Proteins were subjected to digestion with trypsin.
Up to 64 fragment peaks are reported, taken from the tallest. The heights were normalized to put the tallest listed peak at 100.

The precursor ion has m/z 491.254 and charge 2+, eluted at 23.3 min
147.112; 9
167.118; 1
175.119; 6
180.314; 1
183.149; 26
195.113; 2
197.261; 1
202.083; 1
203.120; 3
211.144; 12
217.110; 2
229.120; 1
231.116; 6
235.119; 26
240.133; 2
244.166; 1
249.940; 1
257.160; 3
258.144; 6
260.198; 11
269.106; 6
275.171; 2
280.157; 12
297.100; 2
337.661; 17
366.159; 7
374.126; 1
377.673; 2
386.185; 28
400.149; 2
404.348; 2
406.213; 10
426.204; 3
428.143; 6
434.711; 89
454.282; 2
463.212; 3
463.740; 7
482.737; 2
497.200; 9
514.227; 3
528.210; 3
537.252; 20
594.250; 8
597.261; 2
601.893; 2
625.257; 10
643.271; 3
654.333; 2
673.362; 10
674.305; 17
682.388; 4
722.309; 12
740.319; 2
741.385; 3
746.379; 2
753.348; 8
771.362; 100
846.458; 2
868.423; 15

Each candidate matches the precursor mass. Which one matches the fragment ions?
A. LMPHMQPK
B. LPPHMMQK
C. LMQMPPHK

The answer is B. Matching b and y ions: 4 for A, 11 for B and 3 for C.

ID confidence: 99%
Matched peaks:
147.112,y1
167.118,int PP-CO
183.149,a2
195.113,int PP
211.144,b2
235.119,int PH
257.160,y2-H2O
258.144,y2-NH3
269.106,int HM
275.171,y2
337.661,y5 2+
366.159,int PHM
377.673,y6-NH3 2+
386.185,y6 2+
400.149,int HMM
406.213,y3
434.711,y7 2+
463.212,int PPHM
482.737,precursor-NH3 2+
497.200,int PHMM
537.252,y4
594.250,int PPHMM
625.257,int PHMMQ
674.305,y5
722.309,int PPHMMQ
771.362,y6
868.423,y7